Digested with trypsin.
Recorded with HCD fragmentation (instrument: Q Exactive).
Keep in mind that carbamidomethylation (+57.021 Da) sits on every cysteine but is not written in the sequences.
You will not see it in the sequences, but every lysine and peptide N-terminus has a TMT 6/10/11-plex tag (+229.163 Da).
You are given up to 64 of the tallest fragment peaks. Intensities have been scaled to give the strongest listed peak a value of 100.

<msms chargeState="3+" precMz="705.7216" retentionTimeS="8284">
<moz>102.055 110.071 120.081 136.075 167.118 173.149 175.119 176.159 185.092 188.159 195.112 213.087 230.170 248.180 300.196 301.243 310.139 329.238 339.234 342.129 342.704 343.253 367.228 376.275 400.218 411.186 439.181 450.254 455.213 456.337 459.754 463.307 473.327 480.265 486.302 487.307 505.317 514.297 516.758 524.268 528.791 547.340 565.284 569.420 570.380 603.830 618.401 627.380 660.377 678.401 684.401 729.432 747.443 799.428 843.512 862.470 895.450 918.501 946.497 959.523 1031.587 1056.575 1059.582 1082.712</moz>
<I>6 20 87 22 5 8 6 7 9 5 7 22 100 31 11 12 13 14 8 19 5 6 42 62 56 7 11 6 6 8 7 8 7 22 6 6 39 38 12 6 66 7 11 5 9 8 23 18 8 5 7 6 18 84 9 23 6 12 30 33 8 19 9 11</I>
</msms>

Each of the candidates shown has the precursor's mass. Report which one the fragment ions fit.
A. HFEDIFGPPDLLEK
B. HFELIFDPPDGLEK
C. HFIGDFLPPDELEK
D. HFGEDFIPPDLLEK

C
The matched b and y ions number 5 for A, 5 for B, 18 for C and 5 for D.

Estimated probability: 0.99
Matched peaks: {"y1": 376.275, "y2": 505.317, "y3": 618.401, "y4": 747.443, "y5": 862.470, "y6": 959.523, "y6++": 480.265, "y7": 1056.575, "y7++": 528.791, "b1": 367.228, "b2": 514.297, "b3": 627.380, "b4": 684.401, "b4++": 342.704, "b5": 799.428, "b5++": 400.218, "b6": 946.497, "b7": 1059.582, "y2-H2O": 487.307, "y4-H2O": 729.432, "a1": 339.234, "a2": 486.302, "a6": 918.501, "a7": 1031.587, "internal PP-CO": 167.118, "internal PD-CO": 185.092, "internal PP": 195.112, "internal PD": 213.087, "internal PPD": 310.139, "internal PDE": 342.129, "internal PPDE": 439.181, "internal PDEL": 455.213, "imm(E)": 102.055, "imm(H)": 110.071, "imm(F)": 120.081, "whole tag": 230.170}